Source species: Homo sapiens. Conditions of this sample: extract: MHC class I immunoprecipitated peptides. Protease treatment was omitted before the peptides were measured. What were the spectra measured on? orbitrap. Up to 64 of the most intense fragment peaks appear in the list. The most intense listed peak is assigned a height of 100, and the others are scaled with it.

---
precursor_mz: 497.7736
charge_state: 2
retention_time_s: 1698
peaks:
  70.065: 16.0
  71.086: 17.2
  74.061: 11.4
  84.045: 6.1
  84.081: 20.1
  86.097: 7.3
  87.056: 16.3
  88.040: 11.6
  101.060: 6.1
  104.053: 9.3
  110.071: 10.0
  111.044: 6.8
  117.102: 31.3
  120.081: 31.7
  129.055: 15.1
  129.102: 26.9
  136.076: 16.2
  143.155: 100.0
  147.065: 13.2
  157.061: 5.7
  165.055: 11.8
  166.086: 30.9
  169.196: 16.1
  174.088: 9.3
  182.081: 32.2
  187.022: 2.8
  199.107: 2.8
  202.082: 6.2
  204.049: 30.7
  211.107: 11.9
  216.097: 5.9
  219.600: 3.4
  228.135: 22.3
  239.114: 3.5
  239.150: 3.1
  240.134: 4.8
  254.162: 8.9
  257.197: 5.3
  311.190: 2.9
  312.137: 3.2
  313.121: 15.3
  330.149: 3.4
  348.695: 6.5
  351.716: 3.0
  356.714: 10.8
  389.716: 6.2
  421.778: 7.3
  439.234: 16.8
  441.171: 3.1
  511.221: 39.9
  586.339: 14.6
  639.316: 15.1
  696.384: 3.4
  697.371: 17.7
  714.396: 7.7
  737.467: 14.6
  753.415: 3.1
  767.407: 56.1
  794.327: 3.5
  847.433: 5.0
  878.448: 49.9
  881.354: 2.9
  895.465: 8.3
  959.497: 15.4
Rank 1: VQKKPTMY (99%)
Backbone bonds with an ion: 6 of 7
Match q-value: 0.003
Protein: Protein kinase C delta type (PRKCD, Q05655)
Residues: 45-52
Protein's organism: Homo sapiens
Precursor neutral mass: 993.533 Da
Residues the ladder does not order: P5-T6
Fragment assignments:
70.065  Imm-P
74.061  Imm-T
84.045  Imm-Q-NH3
84.081  Imm-K-NH3
104.053  Imm-M
136.076  Imm-Y
182.081  y1
211.107  b2-NH3
228.135  b2
312.137  internal-PTM-H2O
313.121  y2
330.149  internal-PTM
439.234  y7-H2O^2+
511.221  y4
639.316  y5
767.407  y6
878.448  y7-NH3
895.465  y7